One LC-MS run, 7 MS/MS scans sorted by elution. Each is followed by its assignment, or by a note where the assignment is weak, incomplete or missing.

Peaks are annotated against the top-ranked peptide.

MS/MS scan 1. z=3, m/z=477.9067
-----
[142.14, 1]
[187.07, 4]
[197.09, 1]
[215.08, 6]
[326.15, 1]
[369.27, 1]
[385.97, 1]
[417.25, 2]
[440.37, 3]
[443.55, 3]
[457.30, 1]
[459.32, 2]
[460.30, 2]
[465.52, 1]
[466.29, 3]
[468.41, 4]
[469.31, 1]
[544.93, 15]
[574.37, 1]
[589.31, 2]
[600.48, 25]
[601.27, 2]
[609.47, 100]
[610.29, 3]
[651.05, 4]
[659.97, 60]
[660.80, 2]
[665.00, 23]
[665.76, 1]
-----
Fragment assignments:
ion	m/z
y11^2	609.47
y12^2	659.97
y11-18^2	600.48
y10^2	544.93
b2	215.08
y12-18^2	651.05
a2	187.07
y12^3	440.37
y5	589.31
Peptide matches:
  ITEGKGQEGDIER (0.90)
Mods: none; Share of listed intensity explained: 79%; Order taken from the database: G4-E8, G9-R13

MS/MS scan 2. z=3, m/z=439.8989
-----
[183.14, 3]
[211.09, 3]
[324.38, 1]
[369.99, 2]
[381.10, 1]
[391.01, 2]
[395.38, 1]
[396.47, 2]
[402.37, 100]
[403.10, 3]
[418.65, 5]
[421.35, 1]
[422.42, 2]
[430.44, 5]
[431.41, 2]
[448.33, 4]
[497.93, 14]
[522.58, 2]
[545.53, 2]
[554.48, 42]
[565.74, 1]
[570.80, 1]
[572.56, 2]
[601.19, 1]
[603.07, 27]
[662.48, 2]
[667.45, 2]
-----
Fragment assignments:
ion	m/z
y10^3	402.37
y9^2	554.48
y10^2	603.07
y8^2	497.93
y7^2	448.33
a2	183.14
b2	211.09
y9^3	369.99
Peptide matches:
  LPLVNKDM[Oxidation]TDR (0.99)
Mods: oxidation on M8; Share of listed intensity explained: 84%; Order taken from the database: N5-R11

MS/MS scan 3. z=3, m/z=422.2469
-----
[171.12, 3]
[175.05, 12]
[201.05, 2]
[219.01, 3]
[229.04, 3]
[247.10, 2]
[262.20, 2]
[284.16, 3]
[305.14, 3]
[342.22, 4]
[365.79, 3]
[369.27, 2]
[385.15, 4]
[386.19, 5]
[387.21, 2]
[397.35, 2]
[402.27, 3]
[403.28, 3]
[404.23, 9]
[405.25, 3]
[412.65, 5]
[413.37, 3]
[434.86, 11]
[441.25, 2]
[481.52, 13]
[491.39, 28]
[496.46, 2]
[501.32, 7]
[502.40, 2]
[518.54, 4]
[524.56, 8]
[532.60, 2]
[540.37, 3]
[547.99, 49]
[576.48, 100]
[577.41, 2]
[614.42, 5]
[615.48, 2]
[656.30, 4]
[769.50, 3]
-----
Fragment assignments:
ion	m/z
y10^2	576.48
y9^2	547.99
y8^2 or b9^2	491.39
y7^2	434.86
y5	656.30
y6^2	385.15
b6^2	305.14
b2	171.12
y6	769.50
b5	496.46
Peptide matches:
  LGLIVIDEQHK (0.99)
Mods: none; Share of listed intensity explained: 63%; Order taken from the database: D7-K11

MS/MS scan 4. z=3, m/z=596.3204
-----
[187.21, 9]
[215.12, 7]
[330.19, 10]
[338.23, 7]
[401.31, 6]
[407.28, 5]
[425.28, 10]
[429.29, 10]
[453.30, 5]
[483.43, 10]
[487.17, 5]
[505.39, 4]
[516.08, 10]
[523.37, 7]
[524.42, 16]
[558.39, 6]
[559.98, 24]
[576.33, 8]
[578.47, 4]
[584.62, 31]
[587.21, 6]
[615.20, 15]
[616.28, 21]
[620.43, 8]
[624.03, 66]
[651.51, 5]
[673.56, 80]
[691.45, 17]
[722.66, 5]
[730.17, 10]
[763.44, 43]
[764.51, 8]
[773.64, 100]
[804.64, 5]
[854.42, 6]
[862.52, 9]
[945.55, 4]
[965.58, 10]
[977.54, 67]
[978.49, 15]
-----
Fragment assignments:
ion	m/z
y14^2	773.64
y12^2	673.56
y11^2	624.03
b11^2	584.62
y10^2	559.98
y6	691.45
y9^2	524.42
y11-18^2 or y11-17^2	615.20
b9-18^2	483.43
y13^2	730.17
b4-17	425.28
b9-18	965.58
y14^3 or y9-17^2	516.08
y5	620.43
b5-18	523.37
b8	854.42
b6-18	651.51
y7	804.64
y4	505.39
Peptide matches:
  QISLVQANEIADAMKR (0.99)
Mods: none; Share of listed intensity explained: 63%; Order taken from the database: Q1-I2, A13-R16

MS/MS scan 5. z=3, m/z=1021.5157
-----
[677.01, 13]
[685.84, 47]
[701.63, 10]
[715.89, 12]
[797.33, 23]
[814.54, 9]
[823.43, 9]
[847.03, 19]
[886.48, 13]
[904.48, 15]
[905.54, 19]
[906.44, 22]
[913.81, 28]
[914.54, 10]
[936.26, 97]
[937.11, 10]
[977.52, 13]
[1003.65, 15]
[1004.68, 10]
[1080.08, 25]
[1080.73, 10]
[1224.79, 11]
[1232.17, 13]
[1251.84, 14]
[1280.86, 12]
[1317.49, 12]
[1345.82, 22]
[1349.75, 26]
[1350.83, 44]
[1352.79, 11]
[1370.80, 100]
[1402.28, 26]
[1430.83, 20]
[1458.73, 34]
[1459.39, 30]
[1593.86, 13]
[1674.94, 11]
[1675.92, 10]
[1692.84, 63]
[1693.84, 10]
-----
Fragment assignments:
ion	m/z
y14	1370.80
b17	1692.84
y14^2	685.84
b30^2	1458.73
b29^2	1402.28
y22^2	1080.08
b16^2	797.33
b28^2	1345.82
b15	1430.83
b17^2	847.03
b9	904.48
b26-18^2	1251.84
b25^2	1232.17
b9-18 or b18-18^2	886.48
b16	1593.86
b14	1317.49
b15^2	715.89
y14-18	1352.79
b17 13C	1693.84
y7	701.63
y8	814.54
Peptide matches:
  TQALGTMSNPGSDGIYVPESDGALTGGILIK (0.60)
  other (0.40)

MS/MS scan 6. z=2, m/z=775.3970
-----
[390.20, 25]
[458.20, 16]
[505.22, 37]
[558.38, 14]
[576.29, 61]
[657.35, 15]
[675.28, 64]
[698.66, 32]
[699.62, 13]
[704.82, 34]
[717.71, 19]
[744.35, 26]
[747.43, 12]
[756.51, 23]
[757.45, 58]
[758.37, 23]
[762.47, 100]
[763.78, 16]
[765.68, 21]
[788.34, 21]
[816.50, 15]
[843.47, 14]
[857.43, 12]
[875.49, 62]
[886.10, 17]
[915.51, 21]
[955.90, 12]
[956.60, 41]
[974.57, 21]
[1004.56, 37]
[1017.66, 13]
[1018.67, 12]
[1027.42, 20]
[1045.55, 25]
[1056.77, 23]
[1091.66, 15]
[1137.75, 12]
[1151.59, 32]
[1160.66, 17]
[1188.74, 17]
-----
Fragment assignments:
ion	m/z
y8	762.47
y7 or b6	675.28
y9	875.49
y6	576.29
b9-18	956.60
y5	505.22
y10	1004.56
y11	1151.59
y8-18	744.35
b10	1045.55
y4	390.20
b9	974.57
b7	788.34
b11	1160.66
b6-18 or y7-18	657.35
y6-18	558.38
b8-18 or y9-18	857.43
Peptide matches:
  GIDIFEISVADGTGR (0.99)
Mods: none; Share of listed intensity explained: 57%; Order taken from the database: G1-I4, S8-V9, G12-R15

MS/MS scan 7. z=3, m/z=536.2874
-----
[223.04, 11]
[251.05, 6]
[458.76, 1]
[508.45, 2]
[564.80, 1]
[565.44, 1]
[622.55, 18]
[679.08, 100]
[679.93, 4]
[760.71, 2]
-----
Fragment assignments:
ion	m/z
y12^2	679.08
y11^2	622.55
a2	223.04
b2	251.05
y13^2	760.71
Peptide matches:
  SYLDLVGFVSHELK (0.90)
Mods: none; Share of listed intensity explained: 93%; Order taken from the database: D4-K14

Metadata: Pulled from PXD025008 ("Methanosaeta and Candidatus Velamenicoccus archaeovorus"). Differential ultracentrifugation (10 000 S and 100 S), protein extraction, SDS-PAGE with 10 slices per lane, in-gel trypsin digestion, C18 ZipTip cleanup, Easy-nLC II nano-HPLC with LTQ Orbitrap Velos MS/MS. Peptides were generated by digestion with trypsin. Instrument: LTQ Orbitrap Velos (fragmentation by CID). Fragment tolerance: 0.5 m/z.